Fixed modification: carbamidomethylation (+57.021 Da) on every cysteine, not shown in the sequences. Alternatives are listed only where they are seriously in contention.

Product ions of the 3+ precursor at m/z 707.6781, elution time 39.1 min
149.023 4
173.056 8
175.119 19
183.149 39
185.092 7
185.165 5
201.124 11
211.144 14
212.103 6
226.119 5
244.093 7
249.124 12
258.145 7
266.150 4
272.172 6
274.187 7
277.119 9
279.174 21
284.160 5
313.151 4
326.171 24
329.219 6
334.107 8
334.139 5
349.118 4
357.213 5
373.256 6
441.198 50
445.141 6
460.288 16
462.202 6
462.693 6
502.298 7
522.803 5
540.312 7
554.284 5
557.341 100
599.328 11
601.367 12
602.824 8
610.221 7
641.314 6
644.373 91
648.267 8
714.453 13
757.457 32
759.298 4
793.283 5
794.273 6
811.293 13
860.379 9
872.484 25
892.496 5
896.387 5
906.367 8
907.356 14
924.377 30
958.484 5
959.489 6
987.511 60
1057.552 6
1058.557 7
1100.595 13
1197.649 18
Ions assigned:
| m/z | ion |
|---|---|
| 175.119 | y1 +R |
| 274.187 | y2 +V |
| 373.256 | y3 +V |
| 460.288 | y4 +S |
| 557.341 | y5 +P |
| 279.174 | y5++ |
| 644.373 | y6 +S |
| 757.457 | y7 +L |
| 872.484 | y8 +D |
| 987.511 | y9 +D |
| 1100.595 | y10 +I |
| 1197.649 | y11 +P |
| 599.328 | y11++ |
| 277.119 | b2 +FE |
| 334.139 | b3 +G |
| 610.221 | b5 +EM(+15.99) |
| 811.293 | b7 +SN |
| 924.377 | b8 +L |
| 540.312 | y5-NH3 |
| 793.283 | b7-H2O |
| 794.273 | b7-NH3 |
| 860.379 | b8-CH4SO |
| 906.367 | b8-H2O |
| 907.356 | b8-NH3 |
| 249.124 | a2 |
| 896.387 | a8 |
| 183.149 | int. LP-CO |
| 185.092 | int. SP |
| 201.124 | int. LS |
| 211.144 | int. LP |
| 266.150 | int. PSV-H2O |
| 284.160 | int. PSV |
| 326.171 | int. PID |
| 334.107 | int. GEM(+15.99) |
| 349.118 | int. M(+15.99)SN |
| 441.198 | int. PIDD |
| 462.202 | int. M(+15.99)SNL |
| 554.284 | int. PIDDL |
| 641.314 | int. PIDDLS |
Suggested sequence: FEGEM(+15.99)SNLPIDDLSPSVVR
Certainty: 0.99
PTMs: oxidation on M5 | Calculated monoisotopic mass: 2120.0096 Da | Share of listed intensity explained: 82% | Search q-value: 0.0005 | Protein match: Hydrogenase, Fe-only (Cthe_0342, A3DCA1) | Position in protein: 125-143 | Taxon: Acetivibrio thermocellus | Observed mass: 2120.012 Da | Order not shown by the fragments: F1-E2, E4-M5, S6-N7

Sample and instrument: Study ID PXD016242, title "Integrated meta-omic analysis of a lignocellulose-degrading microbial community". Enzymatic digestion was performed using trypsin. The peptide ions were fragmented by HCD; the mass spectrometer was Q Exactive.